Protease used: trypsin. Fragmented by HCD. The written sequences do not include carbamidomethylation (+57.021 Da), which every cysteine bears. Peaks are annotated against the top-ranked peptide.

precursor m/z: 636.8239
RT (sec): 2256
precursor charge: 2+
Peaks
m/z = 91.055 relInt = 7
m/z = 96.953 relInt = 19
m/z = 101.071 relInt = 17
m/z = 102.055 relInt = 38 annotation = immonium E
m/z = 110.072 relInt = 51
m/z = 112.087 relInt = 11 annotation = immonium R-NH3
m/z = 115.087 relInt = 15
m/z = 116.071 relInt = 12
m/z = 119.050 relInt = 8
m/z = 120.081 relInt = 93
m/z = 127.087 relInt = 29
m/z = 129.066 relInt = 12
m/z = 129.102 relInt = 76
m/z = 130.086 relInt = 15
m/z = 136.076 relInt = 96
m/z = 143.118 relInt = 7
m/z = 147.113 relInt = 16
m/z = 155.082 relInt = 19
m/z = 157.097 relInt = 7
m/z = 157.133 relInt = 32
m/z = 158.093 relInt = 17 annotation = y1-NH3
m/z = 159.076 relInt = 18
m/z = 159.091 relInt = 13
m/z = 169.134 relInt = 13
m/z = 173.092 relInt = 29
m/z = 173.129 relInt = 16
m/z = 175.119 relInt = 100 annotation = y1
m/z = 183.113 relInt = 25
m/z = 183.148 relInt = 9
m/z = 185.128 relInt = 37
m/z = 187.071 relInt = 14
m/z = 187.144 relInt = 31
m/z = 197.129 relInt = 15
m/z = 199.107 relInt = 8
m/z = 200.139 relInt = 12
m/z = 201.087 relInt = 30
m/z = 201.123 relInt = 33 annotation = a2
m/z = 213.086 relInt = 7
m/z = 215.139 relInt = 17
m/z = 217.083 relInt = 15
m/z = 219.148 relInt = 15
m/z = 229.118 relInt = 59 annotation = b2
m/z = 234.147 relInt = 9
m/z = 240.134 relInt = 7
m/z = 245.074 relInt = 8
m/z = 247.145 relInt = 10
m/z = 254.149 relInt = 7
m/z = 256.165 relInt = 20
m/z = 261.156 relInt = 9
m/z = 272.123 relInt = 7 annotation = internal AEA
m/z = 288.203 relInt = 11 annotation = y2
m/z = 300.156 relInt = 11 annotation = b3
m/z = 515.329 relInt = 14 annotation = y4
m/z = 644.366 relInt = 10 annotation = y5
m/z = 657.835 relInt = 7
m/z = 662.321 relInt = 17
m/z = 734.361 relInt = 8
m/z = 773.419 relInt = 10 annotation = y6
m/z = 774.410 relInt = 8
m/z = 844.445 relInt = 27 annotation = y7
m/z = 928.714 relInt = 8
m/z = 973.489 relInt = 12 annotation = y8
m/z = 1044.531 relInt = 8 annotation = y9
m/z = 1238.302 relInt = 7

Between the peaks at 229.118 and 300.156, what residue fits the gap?
The gap is 71.038, which matches alanine (A), residue mass 71.037.

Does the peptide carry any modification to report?
No, none.

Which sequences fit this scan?
LDAEAEENLLR
ID confidence: confident, 99%

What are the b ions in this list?
b2 and b3.

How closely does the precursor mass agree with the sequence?
Calculated m/z: 636.8251; error: -2.0 ppm.